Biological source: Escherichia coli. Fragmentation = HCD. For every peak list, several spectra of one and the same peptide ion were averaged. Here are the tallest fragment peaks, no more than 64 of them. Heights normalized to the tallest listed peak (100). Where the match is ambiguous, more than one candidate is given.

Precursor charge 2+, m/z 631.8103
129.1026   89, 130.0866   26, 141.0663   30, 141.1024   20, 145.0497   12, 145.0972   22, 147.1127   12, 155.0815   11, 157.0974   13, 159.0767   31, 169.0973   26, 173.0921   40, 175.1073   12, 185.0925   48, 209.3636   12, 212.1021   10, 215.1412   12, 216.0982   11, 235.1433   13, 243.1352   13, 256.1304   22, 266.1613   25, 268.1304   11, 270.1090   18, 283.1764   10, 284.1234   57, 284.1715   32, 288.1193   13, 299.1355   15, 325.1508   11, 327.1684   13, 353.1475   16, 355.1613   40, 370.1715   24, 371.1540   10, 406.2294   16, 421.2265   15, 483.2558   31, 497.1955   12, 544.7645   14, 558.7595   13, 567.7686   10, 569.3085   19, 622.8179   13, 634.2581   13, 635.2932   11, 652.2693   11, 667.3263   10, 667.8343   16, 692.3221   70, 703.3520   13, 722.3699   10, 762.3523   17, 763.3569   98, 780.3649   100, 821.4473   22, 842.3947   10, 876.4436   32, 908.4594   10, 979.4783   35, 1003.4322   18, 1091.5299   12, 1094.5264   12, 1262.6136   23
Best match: PADAKPMMHHK
Certainty: confident
Next best: none in contention
Mods: none; Chemical formula: C54H87N17O14S2; Intensity explained: 41%; Order not shown by the fragments: P1-A2, P6-M8
Fragment ions:
y1: 147.1127
y2: 284.1715
y3: 421.2265
y6: 780.3649
y7: 908.4594
y9: 1094.5264
b2: 169.0973
b3: 284.1234
b4: 355.1613
b5: 483.2558
b8: 842.3947
b10++: 558.7595
y1-H2O: 129.1026
y1-NH3: 130.0866
y2-H2O: 266.1613
a2: 141.1024
a3: 256.1304
a4: 327.1684
parent: 1262.6136
int. PMMH: 497.1955
int. PMMHH: 634.2581